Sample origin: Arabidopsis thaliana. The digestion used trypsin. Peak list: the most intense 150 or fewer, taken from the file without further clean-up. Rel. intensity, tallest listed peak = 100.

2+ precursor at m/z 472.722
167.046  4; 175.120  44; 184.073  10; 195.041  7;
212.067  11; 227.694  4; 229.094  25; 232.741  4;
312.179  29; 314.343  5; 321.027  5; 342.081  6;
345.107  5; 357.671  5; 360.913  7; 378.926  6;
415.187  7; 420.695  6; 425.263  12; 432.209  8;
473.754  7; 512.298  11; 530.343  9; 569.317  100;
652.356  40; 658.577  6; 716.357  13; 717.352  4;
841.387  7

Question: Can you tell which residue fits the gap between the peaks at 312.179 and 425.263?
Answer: That is a gap of 113.084, so it matches leucine or isoleucine (L/I) (residue mass 113.084).

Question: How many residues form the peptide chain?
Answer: It contains 8 residues.

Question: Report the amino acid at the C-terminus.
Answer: Arginine [R].

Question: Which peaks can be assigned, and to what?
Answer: y1 (175.120), b2-NH3 (212.067), b2 (229.094), y2 (312.179), y3 (425.263), y4 (512.298), y5 (569.317), y6-CH4SO (652.356), y6 (716.357)

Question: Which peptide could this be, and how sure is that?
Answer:
  NNM[+15.9949]GSLHR, 99%

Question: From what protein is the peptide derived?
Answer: GYF domain-containing protein (At1g24300, F4I983), residues 1251 to 1258; it is shared, with other genes numbering 4.